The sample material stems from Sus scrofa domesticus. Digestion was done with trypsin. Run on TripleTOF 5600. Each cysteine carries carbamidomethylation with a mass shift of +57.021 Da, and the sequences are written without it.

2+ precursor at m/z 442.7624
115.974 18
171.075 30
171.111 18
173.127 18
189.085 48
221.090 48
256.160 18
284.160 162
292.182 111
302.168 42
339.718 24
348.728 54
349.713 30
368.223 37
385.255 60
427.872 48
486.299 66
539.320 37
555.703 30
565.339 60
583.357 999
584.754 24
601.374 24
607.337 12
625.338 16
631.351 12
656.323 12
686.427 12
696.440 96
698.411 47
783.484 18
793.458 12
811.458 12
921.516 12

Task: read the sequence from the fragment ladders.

Given a precursor m/z of 442.7624 and a charge of 2+, the neutral mass equals 883.510 Da.

From the C-terminus, the y series, with water plus one proton (19.018) as its origin:
y ion 385.255: +366.237 = a stretch of undetermined residues
y ion 486.299: +101.044 = T
y ion 583.357: +97.058 = P
y ion 696.440: +113.083 = L/I
y ion 783.484: +87.044 = S
Subtract the last y ion from the whole peptide (MH+): 101.03 = T

For the b series, read from the N-terminus and start from a proton (1.007):
b2 189.085: +188.078 = possibly G + M, or S + T
b3 302.168: +113.083 = L/I

Combined: TSLPT<gap 366.237>. These steps give only the mass of each gap. L is written for L/I.

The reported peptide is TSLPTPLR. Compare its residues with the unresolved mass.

PLR accounts for the 366.237 gap (calc. 366.238).
The whole peptide comes to 883.513 Da, against 883.510 measured.

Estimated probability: 99%
Peak assignments: b2-H2O (171.075); b2 (189.085); b3-H2O (284.160); y5++ (292.182); b3 (302.168); y6-H2O++ (339.718); y6++ (348.728); y3-NH3 (368.223); y3 (385.255); y4 (486.299); y5-H2O (565.339); y5 (583.357); y6 (696.440); y7 (783.484)